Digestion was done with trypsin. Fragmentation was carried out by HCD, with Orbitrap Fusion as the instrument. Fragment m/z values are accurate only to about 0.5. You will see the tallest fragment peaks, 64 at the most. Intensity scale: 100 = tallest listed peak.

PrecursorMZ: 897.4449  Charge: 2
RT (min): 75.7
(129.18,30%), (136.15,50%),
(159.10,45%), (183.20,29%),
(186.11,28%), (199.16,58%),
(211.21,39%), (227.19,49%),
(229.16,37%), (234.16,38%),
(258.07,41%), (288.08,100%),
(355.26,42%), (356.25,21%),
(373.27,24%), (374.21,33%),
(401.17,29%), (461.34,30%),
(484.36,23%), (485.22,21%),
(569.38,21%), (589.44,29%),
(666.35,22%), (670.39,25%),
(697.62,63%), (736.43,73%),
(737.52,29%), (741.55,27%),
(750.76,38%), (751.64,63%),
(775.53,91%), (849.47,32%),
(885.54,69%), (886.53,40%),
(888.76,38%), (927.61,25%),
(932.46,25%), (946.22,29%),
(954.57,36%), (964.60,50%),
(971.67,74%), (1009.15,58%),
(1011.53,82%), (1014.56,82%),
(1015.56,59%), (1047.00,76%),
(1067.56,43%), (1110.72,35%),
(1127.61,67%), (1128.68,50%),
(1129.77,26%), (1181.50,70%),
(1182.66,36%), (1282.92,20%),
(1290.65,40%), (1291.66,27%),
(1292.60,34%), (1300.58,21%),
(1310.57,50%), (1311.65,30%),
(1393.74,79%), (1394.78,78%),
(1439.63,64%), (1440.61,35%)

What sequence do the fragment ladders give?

The precursor at m/z 897.4449 with charge 2+ has a neutral mass of 1792.875 Da.

For the y series, read from the C-terminus and start from water plus a proton (19.018):
y2 234.16: +215.14 = a gap that fits K/Q + S, or N + T (order open)
y4 461.34: +227.18 = a gap that fits A + R, or K/Q + V, or L/I + N (order open)
y5 589.44: +128.10 = K/Q
y6 736.43: +146.99 = F
y7 849.47: +113.04 = L/I
y8 964.60: +115.13 = D
y9 1067.56: +102.96 = C
y10 1181.50: +113.94 = N
y11 1310.57: +129.07 = E
y12 1439.63: +129.06 = E
From the last y ion to the whole peptide (MH+): 354.25 = residues left unassigned

b-ion series, N-terminus onward, starting at 1.007 (a proton):
b2 227.19: +226.18 = a gap that fits E + P, or L/I + L/I (order open)
b3 355.26: +128.07 = K/Q
b4 484.36: +129.10 = E

Result: [226.18](K/Q)EENCDLF(K/Q)[227.18][215.14], incomplete where a mass is shown. Each L may be isoleucine.

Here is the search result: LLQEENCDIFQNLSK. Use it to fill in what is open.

LL weighs 226.168, for the gap of 226.18.
NL weighs 227.127, for the gap of 227.18.
SK weighs 215.127, for the gap of 215.14.
Peptide mass: 1792.867 Da (calculated).

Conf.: 0.99
Peak identities: 129.18 y1-H2O; 199.16 a2; 227.19 b2; 234.16 y2; 355.26 b3; 461.34 y4; 484.36 b4; 589.44 y5; 736.43 y6; 737.52 y6 isotope; 849.47 y7; 888.76 p-H2O++; 964.60 y8; 1067.56 y9; 1181.50 y10; 1182.66 y10 isotope; 1310.57 y11; 1311.65 y11 isotope; 1439.63 y12; 1440.61 y12 isotope